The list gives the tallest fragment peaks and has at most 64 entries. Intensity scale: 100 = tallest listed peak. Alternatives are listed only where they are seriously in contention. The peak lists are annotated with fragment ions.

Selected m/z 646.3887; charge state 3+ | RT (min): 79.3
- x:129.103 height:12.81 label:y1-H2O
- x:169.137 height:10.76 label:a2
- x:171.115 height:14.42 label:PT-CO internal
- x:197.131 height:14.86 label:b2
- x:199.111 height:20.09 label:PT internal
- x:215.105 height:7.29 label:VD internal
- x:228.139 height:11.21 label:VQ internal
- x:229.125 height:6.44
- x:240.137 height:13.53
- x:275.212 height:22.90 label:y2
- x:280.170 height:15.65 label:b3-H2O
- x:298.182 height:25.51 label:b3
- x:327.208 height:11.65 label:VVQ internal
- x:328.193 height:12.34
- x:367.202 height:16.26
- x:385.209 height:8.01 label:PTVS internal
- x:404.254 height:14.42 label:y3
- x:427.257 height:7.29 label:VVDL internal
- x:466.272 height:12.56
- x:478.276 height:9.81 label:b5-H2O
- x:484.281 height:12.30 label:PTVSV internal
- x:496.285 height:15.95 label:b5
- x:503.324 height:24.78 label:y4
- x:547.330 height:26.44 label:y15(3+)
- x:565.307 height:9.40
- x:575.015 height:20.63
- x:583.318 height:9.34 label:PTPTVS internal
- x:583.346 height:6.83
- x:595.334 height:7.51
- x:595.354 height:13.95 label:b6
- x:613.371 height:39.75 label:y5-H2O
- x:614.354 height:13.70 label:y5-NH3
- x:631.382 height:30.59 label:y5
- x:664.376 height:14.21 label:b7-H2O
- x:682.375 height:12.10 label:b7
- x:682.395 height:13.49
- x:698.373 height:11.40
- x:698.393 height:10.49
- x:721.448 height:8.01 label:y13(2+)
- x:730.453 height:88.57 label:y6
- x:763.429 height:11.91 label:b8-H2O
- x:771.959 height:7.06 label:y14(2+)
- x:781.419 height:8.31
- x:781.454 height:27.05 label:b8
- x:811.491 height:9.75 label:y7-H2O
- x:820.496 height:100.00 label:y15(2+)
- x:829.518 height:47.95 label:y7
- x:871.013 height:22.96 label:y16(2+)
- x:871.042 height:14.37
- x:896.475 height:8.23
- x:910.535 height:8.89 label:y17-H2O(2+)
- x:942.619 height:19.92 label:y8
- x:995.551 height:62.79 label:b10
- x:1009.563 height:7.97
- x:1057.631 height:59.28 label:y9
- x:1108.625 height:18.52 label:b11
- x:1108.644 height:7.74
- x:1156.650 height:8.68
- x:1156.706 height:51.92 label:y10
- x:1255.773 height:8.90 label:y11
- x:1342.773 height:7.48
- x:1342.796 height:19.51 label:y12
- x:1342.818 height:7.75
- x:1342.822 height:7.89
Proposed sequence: VPTPTVSVVDLVVQVEKK (strong); or PVTPTVSVVDLVVQVEKK (very weak)
PTMs: none
Formula: C88H153N21O27
Matched intensity: 82%
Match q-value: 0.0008
Taxon: Chlamydomonas reinhardtii
Residues the ladder does not order: V1-P2

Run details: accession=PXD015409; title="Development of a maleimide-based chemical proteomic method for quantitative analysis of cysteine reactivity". The sample was sourced from Chlamydomonas reinhardtii. For digestion, trypsin was used. Note that the instrument was TripleTOF 5600.